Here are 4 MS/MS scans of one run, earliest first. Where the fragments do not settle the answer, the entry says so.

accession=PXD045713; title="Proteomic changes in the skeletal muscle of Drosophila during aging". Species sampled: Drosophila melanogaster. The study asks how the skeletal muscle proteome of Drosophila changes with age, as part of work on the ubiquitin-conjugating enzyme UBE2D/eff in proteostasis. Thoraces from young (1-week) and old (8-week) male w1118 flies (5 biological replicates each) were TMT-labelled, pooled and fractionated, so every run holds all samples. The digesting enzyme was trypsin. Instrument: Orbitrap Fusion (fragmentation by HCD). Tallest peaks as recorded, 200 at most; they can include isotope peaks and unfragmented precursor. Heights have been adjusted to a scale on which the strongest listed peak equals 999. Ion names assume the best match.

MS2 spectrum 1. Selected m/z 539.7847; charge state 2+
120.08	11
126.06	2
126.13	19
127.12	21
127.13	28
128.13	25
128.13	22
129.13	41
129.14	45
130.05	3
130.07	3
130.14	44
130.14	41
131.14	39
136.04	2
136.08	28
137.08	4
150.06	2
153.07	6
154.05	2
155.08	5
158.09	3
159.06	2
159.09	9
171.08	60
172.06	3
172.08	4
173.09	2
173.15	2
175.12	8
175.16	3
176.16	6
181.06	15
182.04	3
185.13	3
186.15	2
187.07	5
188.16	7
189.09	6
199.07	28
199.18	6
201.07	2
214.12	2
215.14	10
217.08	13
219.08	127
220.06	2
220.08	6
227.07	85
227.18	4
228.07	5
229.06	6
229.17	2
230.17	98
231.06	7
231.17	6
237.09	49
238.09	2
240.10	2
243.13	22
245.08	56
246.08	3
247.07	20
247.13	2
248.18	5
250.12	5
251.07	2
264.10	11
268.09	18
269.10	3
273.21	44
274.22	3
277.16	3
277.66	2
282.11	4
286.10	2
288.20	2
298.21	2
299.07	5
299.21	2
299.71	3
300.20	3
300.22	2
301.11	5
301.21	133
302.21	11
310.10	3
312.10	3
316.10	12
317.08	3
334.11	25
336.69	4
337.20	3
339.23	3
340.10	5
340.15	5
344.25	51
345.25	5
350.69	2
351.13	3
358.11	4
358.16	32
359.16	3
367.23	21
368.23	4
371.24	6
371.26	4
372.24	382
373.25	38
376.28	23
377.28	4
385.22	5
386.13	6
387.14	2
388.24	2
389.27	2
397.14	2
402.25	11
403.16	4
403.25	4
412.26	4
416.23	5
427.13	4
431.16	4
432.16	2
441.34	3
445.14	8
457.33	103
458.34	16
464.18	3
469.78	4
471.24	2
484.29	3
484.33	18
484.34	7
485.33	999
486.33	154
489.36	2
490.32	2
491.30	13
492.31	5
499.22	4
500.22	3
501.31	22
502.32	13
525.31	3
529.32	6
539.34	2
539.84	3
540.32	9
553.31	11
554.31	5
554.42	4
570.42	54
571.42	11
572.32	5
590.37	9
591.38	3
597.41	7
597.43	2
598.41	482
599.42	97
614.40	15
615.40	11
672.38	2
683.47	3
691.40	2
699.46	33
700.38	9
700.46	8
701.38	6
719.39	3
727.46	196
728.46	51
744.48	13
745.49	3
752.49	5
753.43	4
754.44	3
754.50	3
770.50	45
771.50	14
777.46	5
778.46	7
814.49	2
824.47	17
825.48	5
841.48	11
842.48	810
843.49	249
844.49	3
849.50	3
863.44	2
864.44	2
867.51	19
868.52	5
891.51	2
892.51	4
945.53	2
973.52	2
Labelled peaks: tag reporter at 126.13, tag reporter at 127.12, tag reporter at 127.13, tag reporter at 128.13, tag reporter at 128.13, tag reporter at 129.13, tag reporter at 129.14, tag reporter at 130.14, tag reporter at 130.14, tag reporter at 131.14, internal AL at 185.13, internal LI-CO at 199.18, internal IE-CO at 215.14, internal ED-CO at 217.08, y2-H2O at 219.08, y2-H2O isotope at 220.08, internal ED-H2O at 227.07, internal LI at 227.18, internal ED-H2O isotope at 228.07, tag ion at 230.17, tag ion isotope at 231.17, y2 at 237.09, y2 isotope at 238.09, internal IE at 243.13, internal ED at 245.08, internal ED isotope at 246.08, internal DM at 247.07, a1 at 273.21, a1 isotope at 274.22, internal ALI at 298.21, b1 at 301.21, b1 isotope at 302.21, y3-H2O at 334.11, internal IED-H2O at 340.15, a2 at 344.25, a2 isotope at 345.25, internal IED at 358.16, internal IED isotope at 359.16, b2 at 372.24, b2 isotope at 373.25, a3 at 457.33, a3 isotope at 458.34, internal LIED at 471.24, b3 at 485.33, b3 isotope at 486.33, a4 at 570.42, a4 isotope at 571.42, b4 at 598.41, b4 isotope at 599.42, a5 at 699.46, a5 isotope at 700.46, b5 at 727.46, b5 isotope at 728.46, a6 at 814.49, b6-H2O at 824.47, b6-H2O isotope at 825.48, b6 at 842.48, b6 isotope at 843.49, b6 2nd isotope at 844.49, a7 at 945.53, b7 at 973.52
Assignment: [+229.1629]-AALIEDMS
How sure: 99%
Chemical formula: C43[13C]4H80N9[15N]O16S; Precursor mass error: -2.8 ppm; Share of listed intensity explained: 85%; Bond coverage: 7 of 7; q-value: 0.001; Order taken from the database: none

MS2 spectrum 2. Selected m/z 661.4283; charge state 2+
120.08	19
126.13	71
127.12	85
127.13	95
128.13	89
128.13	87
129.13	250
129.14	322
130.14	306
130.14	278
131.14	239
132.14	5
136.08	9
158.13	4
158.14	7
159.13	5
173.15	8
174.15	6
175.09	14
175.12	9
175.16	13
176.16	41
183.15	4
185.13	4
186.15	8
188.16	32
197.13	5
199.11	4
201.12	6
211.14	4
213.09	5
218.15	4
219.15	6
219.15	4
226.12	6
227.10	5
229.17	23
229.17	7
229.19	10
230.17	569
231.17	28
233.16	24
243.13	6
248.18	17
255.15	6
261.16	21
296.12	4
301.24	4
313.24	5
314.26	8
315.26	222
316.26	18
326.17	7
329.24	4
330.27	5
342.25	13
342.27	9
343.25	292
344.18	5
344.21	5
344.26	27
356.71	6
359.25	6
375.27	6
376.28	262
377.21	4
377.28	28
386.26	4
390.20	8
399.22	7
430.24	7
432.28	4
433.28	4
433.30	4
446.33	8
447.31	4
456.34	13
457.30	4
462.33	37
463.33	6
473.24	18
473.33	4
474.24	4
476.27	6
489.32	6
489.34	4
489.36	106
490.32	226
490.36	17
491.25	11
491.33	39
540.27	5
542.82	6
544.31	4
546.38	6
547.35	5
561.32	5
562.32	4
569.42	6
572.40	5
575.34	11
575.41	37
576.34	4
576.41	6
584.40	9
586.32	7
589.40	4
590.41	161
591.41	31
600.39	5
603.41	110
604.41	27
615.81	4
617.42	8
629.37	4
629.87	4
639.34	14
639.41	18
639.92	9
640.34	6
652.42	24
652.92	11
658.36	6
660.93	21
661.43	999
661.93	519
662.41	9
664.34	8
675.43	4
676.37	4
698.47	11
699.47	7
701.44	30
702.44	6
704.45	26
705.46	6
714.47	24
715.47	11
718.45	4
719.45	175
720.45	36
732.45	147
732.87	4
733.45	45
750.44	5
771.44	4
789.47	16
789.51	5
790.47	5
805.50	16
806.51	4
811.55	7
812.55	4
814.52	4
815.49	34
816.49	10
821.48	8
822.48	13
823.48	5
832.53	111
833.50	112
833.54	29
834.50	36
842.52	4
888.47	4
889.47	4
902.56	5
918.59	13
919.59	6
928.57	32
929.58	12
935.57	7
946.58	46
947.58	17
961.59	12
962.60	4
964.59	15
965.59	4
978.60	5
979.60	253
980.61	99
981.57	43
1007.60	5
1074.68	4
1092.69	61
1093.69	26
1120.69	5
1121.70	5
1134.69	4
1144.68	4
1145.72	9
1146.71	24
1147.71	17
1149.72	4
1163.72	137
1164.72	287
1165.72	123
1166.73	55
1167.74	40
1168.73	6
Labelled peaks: immonium F at 120.08, tag reporter at 126.13, tag reporter at 127.12, tag reporter at 127.13, tag reporter at 128.13, tag reporter at 128.13, tag reporter at 129.13, tag reporter at 129.14, tag reporter at 130.14, tag reporter at 130.14, tag reporter at 131.14, tag reporter isotope at 132.14, tag ion at 230.17, tag ion isotope at 231.17, internal FI-CO at 233.16, internal IE at 243.13, internal FI at 261.16, a1 at 315.26, a1 isotope at 316.26, internal IET-H2O at 326.17, b1 at 343.25, internal IET at 344.18, b1 isotope at 344.26, y1-NH3 at 359.25, y1 at 376.28, y1 isotope at 377.28, internal FIE at 390.20, a2 at 462.33, a2 isotope at 463.33, y2 at 489.36, b2 at 490.32, y2 isotope at 490.36, internal FIET at 491.25, b2 isotope at 491.33, y3-H2O at 572.40, a3 at 575.41, a3 isotope at 576.41, y3 at 590.41, y3 isotope at 591.41, b3 at 603.41, b3 isotope at 604.41, precursor-H2O++ at 652.42, precursor-H2O++ isotope at 652.92, precursor++ at 661.43, precursor++ isotope at 661.93, y4-H2O at 701.44, y4-H2O isotope at 702.44, a4 at 704.45, a4 isotope at 705.46, y4 at 719.45, y4 isotope at 720.45, b4 at 732.45, b4 isotope at 733.45, a5 at 805.50, a5 isotope at 806.51, y5-H2O at 814.52, b5-H2O at 815.49, b5-H2O isotope at 816.49, y5 at 832.53, b5 at 833.50, y5 isotope at 833.54, b5 isotope at 834.50, a6 at 918.59, a6 isotope at 919.59, b6-H2O at 928.57, b6-H2O isotope at 929.58, b6 at 946.58, b6 isotope at 947.58, y6-H2O at 961.59, y6-H2O isotope at 962.60, y6 at 979.60, y6 isotope at 980.61
Assignment: [+229.1629]-IFIETIK[+229.1629]
How sure: 75%
Runners-up: [+229.1629]-LFIETLK[+229.1629] (20%)

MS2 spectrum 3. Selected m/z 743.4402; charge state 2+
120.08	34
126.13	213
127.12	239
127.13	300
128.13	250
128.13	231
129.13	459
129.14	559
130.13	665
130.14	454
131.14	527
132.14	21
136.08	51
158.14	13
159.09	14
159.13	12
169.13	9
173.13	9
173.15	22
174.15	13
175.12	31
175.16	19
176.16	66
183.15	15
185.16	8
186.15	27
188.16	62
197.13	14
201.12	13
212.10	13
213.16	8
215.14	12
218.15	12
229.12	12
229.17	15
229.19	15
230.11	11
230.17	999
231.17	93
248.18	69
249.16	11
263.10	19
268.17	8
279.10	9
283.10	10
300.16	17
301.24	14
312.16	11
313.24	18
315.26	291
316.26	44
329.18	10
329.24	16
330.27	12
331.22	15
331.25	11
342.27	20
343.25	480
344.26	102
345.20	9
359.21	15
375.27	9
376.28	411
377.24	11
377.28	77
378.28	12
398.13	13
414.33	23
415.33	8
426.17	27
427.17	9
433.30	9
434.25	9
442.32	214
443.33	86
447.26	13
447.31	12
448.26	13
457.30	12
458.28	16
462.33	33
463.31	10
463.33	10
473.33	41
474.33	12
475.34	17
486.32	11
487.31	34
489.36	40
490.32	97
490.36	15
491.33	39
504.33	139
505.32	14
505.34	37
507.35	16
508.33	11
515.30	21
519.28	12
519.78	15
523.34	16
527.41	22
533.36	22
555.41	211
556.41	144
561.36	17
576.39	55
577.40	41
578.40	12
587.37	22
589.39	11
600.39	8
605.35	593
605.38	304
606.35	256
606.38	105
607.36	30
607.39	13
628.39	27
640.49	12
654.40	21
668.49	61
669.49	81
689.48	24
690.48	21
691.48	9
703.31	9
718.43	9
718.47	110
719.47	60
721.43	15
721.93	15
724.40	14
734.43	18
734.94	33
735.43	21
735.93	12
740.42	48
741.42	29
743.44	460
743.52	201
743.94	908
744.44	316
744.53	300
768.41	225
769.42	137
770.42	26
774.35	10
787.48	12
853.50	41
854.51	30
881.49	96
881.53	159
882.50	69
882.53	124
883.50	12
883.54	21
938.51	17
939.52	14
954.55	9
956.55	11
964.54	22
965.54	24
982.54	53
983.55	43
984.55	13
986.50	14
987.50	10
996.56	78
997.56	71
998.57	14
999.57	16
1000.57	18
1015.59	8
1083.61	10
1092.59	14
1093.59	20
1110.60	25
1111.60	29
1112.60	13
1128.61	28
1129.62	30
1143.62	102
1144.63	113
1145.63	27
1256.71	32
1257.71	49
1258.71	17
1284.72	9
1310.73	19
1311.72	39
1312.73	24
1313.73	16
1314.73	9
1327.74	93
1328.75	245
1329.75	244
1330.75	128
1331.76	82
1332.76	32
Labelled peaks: immonium F at 120.08, tag reporter at 126.13, tag reporter at 127.12, tag reporter at 127.13, tag reporter at 128.13, tag reporter at 128.13, tag reporter at 129.13, tag reporter at 129.14, tag reporter at 130.13, tag reporter at 130.14, tag reporter at 131.14, tag reporter isotope at 132.14, immonium Y at 136.08, internal IT-H2O at 197.13, internal TQ-H2O at 212.10, internal IT at 215.14, internal TQ at 230.11, tag ion at 230.17, tag ion isotope at 231.17, internal FD at 263.10, internal DY at 279.10, a1 at 315.26, a1 isotope at 316.26, b1 at 343.25, b1 isotope at 344.26, y1 at 376.28, y1 isotope at 377.28, y1 2nd isotope at 378.28, internal FDY at 426.17, internal FDY isotope at 427.17, a2 at 462.33, a2 isotope at 463.33, y2-H2O at 486.32, y2-NH3 at 487.31, b2 at 490.32, b2 isotope at 491.33, y2 at 504.33, y2 isotope at 505.34, y3-H2O at 587.37, b3 at 605.35, y3 at 605.38, b3 isotope at 606.35, y3 isotope at 606.38, b3 2nd isotope at 607.36, y3 2nd isotope at 607.39, y4 at 718.47, y4 isotope at 719.47, precursor-H2O++ at 734.43, a4 at 740.42, a4 isotope at 741.42, precursor++ at 743.44, b4 at 768.41, b4 isotope at 769.42, b4 2nd isotope at 770.42, a5 at 853.50, a5 isotope at 854.51, b5 at 881.49, y5 at 881.53, b5 isotope at 882.50, y5 isotope at 882.53, b5 2nd isotope at 883.50, y5 2nd isotope at 883.54, a6 at 954.55, b6-H2O at 964.54, b6-H2O isotope at 965.54, b6 at 982.54, b6 isotope at 983.55, b6 2nd isotope at 984.55, y6 at 996.56, y6 isotope at 997.56, y6 2nd isotope at 998.57, y6 3rd isotope at 999.57, b7-H2O at 1092.59, b7 at 1110.60, b7 isotope at 1111.60, b7 2nd isotope at 1112.60, y7 at 1143.62, y7 isotope at 1144.63, y7 2nd isotope at 1145.63
Assignment: [+229.1629]-LFDYITQK[+229.1629]
How sure: 99%
Chemical formula: C65[13C]8H114N12[15N]2O18; Precursor mass error: +0.9 ppm; Share of listed intensity explained: 67%; Bond coverage: 7 of 7; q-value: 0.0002; Order taken from the database: none

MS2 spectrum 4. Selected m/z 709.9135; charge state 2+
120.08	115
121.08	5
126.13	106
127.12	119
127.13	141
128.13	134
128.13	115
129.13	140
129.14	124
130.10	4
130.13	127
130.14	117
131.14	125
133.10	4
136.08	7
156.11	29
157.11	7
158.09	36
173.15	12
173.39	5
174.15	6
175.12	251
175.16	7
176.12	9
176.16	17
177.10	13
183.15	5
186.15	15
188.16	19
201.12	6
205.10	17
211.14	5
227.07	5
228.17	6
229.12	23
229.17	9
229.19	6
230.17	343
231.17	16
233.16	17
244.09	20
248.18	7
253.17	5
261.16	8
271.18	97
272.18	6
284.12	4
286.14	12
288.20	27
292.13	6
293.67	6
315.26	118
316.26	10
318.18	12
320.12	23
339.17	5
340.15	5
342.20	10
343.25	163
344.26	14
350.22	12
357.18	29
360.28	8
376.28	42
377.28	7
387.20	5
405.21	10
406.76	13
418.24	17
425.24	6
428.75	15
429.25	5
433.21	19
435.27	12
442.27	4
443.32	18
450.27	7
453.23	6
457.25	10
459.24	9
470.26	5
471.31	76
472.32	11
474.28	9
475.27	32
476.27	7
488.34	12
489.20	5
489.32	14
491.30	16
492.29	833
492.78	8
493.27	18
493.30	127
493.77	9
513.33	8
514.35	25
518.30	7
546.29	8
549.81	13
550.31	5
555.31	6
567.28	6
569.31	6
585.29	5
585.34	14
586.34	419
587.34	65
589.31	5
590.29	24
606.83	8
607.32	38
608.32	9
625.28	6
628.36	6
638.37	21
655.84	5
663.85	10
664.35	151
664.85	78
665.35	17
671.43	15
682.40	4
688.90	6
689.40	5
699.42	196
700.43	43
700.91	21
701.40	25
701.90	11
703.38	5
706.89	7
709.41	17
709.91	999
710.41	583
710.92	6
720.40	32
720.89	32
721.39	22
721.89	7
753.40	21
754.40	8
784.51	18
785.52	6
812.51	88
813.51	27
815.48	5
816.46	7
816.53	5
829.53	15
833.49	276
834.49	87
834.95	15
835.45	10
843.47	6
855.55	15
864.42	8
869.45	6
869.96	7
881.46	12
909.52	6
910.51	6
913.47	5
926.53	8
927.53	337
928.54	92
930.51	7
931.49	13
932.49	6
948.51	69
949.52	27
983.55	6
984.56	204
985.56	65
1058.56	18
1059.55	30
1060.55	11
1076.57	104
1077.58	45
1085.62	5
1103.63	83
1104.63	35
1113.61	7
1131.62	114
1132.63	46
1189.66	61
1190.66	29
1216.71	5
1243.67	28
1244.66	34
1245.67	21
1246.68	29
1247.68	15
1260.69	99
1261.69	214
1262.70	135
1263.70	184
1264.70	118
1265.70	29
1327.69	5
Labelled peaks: immonium F at 120.08, immonium F isotope at 121.08, tag reporter at 126.13, tag reporter at 127.12, tag reporter at 127.13, tag reporter at 128.13, tag reporter at 128.13, tag reporter at 129.13, tag reporter at 129.14, tag reporter at 130.13, tag reporter at 130.14, tag reporter at 131.14, y1-H2O at 157.11, y1-NH3 at 158.09, y1 at 175.12, y1 isotope at 176.12, internal GF-CO at 177.10, internal DL-CO at 201.12, internal GF at 205.10, internal DL at 229.12, tag ion at 230.17, tag ion isotope at 231.17, internal FI-CO at 233.16, internal QD at 244.09, internal FI at 261.16, y2-NH3 at 271.18, y2-NH3 isotope at 272.18, internal LDG at 286.14, y2 at 288.20, a1 at 315.26, a1 isotope at 316.26, internal GFI at 318.18, internal DGF at 320.12, internal DLL at 342.20, b1 at 343.25, b1 isotope at 344.26, internal QDL at 357.18, y3-NH3 at 418.24, internal LDGF at 433.21, y3 at 435.27, a2 at 443.32, internal QDLL at 470.26, b2 at 471.31, b2 isotope at 472.32, y4-H2O at 474.28, y4-NH3 at 475.27, y4-NH3 isotope at 476.27, y4 at 492.29, y4 isotope at 493.30, b3-NH3 at 569.31, b3 at 586.34, b3 isotope at 587.34, y5-H2O at 589.31, y5-NH3 at 590.29, y5 at 607.32, y5 isotope at 608.32, a4 at 671.43, b4-NH3 at 682.40, b4 at 699.42, b4 isotope at 700.43, precursor-H2O++ at 700.91, precursor-NH3++ at 701.40, precursor-NH3++ isotope at 701.90, y6-NH3 at 703.38, precursor++ at 709.91, precursor++ isotope at 710.41, precursor++ 2nd isotope at 710.92, y6 at 720.40, a5 at 784.51, a5 isotope at 785.52, b5 at 812.51, b5 isotope at 813.51, y7-H2O at 815.48, y7-NH3 at 816.46, y7 at 833.49, y7 isotope at 834.49, b6-H2O at 909.52, b6-NH3 at 910.51, b6 at 927.53, b6 isotope at 928.54, y8-H2O at 930.51, y8-NH3 at 931.49, y8-NH3 isotope at 932.49, y8 at 948.51, y8 isotope at 949.52, b7 at 984.56, b7 isotope at 985.56, y9-H2O at 1058.56, y9-NH3 at 1059.55, y9-NH3 isotope at 1060.55, y9 at 1076.57, y9 isotope at 1077.58, a8 at 1103.63, a8 isotope at 1104.63, b8-H2O at 1113.61, b8 at 1131.62, b8 isotope at 1132.63
Assignment: [+229.1629]-LQDLLDGFIR
How sure: 99%
Chemical formula: C62[13C]4H108N15[15N]O18; Precursor mass error: -0.5 ppm; Share of listed intensity explained: 80%; Bond coverage: 9 of 9; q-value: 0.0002; Order taken from the database: none